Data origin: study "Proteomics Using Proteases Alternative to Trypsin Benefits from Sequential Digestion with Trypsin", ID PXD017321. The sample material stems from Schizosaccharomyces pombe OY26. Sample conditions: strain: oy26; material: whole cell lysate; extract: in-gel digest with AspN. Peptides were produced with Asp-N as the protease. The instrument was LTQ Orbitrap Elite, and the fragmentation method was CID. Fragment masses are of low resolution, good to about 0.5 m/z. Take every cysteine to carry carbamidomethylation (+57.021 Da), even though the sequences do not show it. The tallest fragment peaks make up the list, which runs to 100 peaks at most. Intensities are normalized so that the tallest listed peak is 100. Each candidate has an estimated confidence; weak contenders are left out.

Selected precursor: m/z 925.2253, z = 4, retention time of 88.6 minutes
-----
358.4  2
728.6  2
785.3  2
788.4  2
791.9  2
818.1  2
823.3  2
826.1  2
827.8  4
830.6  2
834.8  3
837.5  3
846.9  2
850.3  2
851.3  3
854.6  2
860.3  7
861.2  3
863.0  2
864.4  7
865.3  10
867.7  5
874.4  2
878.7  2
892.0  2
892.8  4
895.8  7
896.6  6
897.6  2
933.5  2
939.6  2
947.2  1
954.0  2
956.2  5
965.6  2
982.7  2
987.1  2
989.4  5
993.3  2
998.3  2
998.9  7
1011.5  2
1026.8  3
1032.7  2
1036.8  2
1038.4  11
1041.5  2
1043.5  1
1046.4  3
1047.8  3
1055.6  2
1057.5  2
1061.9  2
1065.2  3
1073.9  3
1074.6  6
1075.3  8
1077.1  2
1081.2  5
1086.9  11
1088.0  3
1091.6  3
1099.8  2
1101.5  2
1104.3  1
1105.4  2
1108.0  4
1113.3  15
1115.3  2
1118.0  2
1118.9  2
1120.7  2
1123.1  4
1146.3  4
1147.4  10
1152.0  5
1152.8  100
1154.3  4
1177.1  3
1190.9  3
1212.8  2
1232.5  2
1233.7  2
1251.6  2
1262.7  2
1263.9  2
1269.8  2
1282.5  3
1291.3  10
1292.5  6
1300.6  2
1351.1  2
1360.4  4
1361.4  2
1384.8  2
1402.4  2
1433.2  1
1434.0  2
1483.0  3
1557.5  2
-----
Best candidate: DKPVFFVFHGGSGSSVNEFRTGIKCGVVKVNIDT (confidence 98%)
Source protein: Fructose-bisphosphate aldolase (fba1, P36580)
Identified fragments: 788.4 y(7); 1075.3 y(19)^2+; 1086.9 y(30)^3+; 1177.1 b(22)^2+; 1291.3 y(25)^2+; 1300.6 b(12)-18; 1384.8 y(13)-18; 1483.0 y(28)^2+